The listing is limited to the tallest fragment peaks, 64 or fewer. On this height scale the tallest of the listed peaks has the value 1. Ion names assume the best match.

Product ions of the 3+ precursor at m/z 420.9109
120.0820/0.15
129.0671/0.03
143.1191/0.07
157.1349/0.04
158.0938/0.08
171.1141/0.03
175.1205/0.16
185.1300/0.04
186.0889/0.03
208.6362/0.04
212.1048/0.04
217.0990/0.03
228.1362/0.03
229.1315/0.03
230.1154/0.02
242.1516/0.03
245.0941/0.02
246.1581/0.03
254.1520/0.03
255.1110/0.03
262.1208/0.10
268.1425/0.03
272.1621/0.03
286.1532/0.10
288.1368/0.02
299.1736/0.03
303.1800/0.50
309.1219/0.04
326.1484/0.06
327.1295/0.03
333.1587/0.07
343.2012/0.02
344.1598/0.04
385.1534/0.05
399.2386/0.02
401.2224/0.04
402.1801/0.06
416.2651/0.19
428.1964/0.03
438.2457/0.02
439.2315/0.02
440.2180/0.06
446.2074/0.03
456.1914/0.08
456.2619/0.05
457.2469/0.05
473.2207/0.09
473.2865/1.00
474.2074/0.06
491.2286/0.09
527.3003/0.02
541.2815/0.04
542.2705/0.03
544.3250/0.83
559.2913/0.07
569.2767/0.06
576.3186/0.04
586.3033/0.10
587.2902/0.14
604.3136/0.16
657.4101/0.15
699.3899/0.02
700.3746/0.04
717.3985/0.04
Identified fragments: y5 (473.2865), y6 (544.3250), y3 (303.1800), y4 (416.2651), b6 (604.3136), y1 (175.1205), y7 (657.4101), imm. F (120.0820), b6-NH3 (587.2902), y3-NH3 (286.1532), b2 (262.1208), b6-H2O (586.3033), b5-H2O (473.2207), b5 (491.2286), y1-NH3 (158.0938), b3 (333.1587), int(GL-CO) (143.1191), b5-NH3 (474.2074), b4-H2O (402.1801), y5-NH3 (456.2619), b7 (717.3985), a6 (576.3186), int(AL-CO) (157.1349), int(AL) (185.1300), y4²⁺ (208.6362), b7-NH3 (700.3746), int(NASA) (344.1598), int(ASA-H2O) (212.1048), int(NA) (186.0889), y2 (246.1581), int(AG) (129.0671), int(GL) (171.1141), int(SAL) (272.1621), y2-NH3 (229.1315), int(AGLG) (299.1736), int(SAL-H2O) (254.1520), int(GLG) (228.1362), int(LAG) (242.1516), y6-NH3 (527.3003), y4-NH3 (399.2386), b2-NH3 (245.0941), int(ASAL) (343.2012), b7-H2O (699.3899), int(ASA) (230.1154)
Matches:
1. FNASALLAGLGAR, high, 99%
PTMs: none
Formula: C56H93N17O16
Monoisotopic mass: 1259.6986 Da
Mass error: +9.7 ppm
From protein: Probable N-acetyltransferase 16 (NAT16, Q8N8M0)
Residues: 186-198
Organism: Homo sapiens
Observed mass: 1259.711 Da

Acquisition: Sample origin: Homo sapiens. Enzymatic digestion was performed using trypsin. MS/MS fragmentation: HCD.